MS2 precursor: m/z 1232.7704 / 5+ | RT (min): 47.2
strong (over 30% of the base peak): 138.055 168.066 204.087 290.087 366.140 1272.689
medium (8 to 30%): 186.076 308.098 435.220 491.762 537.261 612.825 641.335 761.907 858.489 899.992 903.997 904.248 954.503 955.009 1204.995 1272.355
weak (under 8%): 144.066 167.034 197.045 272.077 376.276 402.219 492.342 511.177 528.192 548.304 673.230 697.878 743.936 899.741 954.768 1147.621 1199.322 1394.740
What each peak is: no ion series assigned
Candidates, best first: no confident match

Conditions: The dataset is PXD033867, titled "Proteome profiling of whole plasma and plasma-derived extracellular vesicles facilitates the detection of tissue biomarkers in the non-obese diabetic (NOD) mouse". The sample was prepared from Mus musculus. Recorded for this sample: strain: NOD; fraction: HiRIEF fraction 02. For digestion, trypsin was used. Which instrument and fragmentation? Q Exactive HF and HCD.